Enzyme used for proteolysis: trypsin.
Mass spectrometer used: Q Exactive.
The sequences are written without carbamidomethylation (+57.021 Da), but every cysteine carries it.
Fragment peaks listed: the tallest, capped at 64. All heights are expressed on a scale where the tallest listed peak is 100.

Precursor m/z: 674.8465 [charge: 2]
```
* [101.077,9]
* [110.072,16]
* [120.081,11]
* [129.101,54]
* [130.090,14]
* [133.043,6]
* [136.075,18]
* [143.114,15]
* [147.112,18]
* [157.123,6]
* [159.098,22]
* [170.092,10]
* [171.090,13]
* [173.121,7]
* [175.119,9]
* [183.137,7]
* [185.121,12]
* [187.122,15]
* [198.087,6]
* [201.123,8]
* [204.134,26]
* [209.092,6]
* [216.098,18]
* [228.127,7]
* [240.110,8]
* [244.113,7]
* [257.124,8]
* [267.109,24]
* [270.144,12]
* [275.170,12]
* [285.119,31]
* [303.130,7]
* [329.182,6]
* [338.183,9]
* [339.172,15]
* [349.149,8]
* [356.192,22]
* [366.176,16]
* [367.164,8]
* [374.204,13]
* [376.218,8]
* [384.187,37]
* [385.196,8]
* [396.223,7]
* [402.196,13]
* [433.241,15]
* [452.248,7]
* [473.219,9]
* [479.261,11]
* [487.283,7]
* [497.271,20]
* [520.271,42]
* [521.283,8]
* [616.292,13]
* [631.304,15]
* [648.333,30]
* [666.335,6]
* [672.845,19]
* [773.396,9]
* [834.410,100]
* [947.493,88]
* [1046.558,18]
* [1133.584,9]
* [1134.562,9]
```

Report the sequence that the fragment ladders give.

The precursor at m/z 674.8465 with charge 2+ has a neutral mass of 1347.678 Da.

In the y series, reading runs from the C-terminus and begins at water plus a proton (19.018):
y1 147.112: +128.094 = K
y2 204.134: +57.022 = G
y3 275.170: +71.036 = A
y4 376.218: +101.048 = T
y5 433.241: +57.023 = G
y6 520.271: +87.030 = S
y7 648.333: +128.062 = Q
y8 834.410: +186.077 = W
y9 947.493: +113.083 = L/I
y10 1046.558: +99.065 = V
y11 1133.584: +87.026 = S
From the final y ion to the whole peptide (MH+): 215.10 = possibly N + T, or Q + S

b ladder from the N-terminus, baseline proton = 1.007:
b ion 216.098: +215.091 = possibly N + T, or Q + S
b ion 303.130: +87.032 = S
b ion 402.196: +99.066 = V

These singly charged ions give only part of the sequence: <gap 215.091>SVLWQSGTAGK. Mass does not tell L from I, so L stands for either.

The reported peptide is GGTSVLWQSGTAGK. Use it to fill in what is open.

Gap 215.091 -> GGT (215.091)
The peptide's calculated mass is 1347.678 Da.

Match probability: 99%
Explained peaks: 147.112 y1, 204.134 y2, 275.170 y3, 376.218 y4, 433.241 y5, 520.271 y6, 648.333 y7, 834.410 y8, 947.493 y9, 1046.558 y10, 1133.584 y11, 216.098 b3, 303.130 b4, 402.196 b5, 129.101 y1-18, 631.304 y7-17, 198.087 b3-18, 285.119 b4-18, 384.187 b5-18, 497.271 b6-18, 374.204 a5, 666.335 precursor-17^2+